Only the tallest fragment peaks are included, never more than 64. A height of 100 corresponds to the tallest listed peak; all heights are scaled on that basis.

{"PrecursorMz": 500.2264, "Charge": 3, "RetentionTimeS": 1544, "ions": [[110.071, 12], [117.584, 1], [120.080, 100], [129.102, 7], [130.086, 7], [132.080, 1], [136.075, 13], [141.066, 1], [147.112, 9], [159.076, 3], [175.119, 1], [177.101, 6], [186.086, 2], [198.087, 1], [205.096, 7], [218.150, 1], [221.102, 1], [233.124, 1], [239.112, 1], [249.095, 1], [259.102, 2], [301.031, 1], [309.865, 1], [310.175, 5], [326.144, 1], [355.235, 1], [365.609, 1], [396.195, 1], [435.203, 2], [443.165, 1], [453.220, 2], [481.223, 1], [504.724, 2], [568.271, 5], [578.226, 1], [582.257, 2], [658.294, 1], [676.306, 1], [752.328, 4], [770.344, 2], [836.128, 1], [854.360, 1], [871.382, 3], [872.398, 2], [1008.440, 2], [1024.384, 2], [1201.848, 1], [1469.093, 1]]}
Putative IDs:
1. FGTGQHTW[+31.9898]AGNYK (fairly high)
Mods: dioxidation on W8; Bond coverage: 7 of 12; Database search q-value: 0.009; Precursor neutral mass: 1497.657 Da; Residues whose order the peaks leave open: T3-Q5, W8-N11
Peak labels: imm(F) (120.080) | imm(Y) (136.075) | imm(H) (110.071) | y1 (147.112) | b2 (205.096) | y1-H2O (129.102) | y1-NH3 (130.086) | a2 (177.101) | y2 (310.175) | y7 (871.382) | int(GT) (159.076) | y8 2+ (504.724) | y6 (770.344) | y8 (1008.440) | int(GQ) (186.086) | y7-NH3 (854.360) | y12 2+ (676.306) | int(HT) (239.112) | int(HT-H2O) (221.102) | int(GT-H2O) (141.066)

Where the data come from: Organism of origin: Nitrospira moscoviensis. Sample conditions: run type: fraction series; strain: M-1; genome: NZ_CP011801.1; material: cells; medium: NOB mineral salts medium with nitrite; setting: membrane bioreactor, steady state; extract: soluble protein fraction, high pH reversed-phase fractionated; fraction: high pH fraction 8. Peptides were generated by digestion with trypsin. Analysis was carried out on Q Exactive.